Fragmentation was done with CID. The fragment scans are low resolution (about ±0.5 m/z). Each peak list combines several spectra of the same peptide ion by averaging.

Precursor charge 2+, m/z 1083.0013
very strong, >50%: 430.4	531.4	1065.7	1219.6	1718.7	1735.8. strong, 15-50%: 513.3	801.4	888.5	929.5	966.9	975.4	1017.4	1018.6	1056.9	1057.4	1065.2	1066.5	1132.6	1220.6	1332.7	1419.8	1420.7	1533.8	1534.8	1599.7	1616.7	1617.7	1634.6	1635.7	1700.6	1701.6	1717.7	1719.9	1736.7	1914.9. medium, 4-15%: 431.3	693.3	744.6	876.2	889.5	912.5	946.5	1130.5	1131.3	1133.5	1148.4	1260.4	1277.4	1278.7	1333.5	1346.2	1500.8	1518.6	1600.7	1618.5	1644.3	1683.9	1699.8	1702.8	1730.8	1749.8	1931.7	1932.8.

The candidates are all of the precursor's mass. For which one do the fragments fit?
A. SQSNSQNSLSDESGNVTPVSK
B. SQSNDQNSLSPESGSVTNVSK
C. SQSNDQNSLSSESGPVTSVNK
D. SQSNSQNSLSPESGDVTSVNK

Option A. Matching the b and y ions to the spectrum gives 18 for A, 5 for B, 10 for C and 12 for D.

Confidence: 99%
Assigned peaks:
430.4,y4
531.4,y5
744.6,y7
801.4,y8
888.5,y9
1017.4,y10
1132.6,y11
1219.6,y12
1332.7,y13
1419.8,y14
1533.8,y15
946.5,b9
1148.4,b11
1634.6,b16
1735.8,b17
513.3,y5-18
1730.8,y17-18
929.5,b9-17
1130.5,b11-18
1518.6,b15-17
1616.7,b16-18
1617.7,b16-17
1717.7,b17-18
1914.9,b19-17
431.3,y4+i
889.5,y9+i
1018.6,y10+i
1133.5,y11+i
1220.6,y12+i
1333.5,y13+i
1420.7,y14+i
1534.8,y15+i
1618.5,b16-17+i
1635.7,b16+i
1736.7,b17+i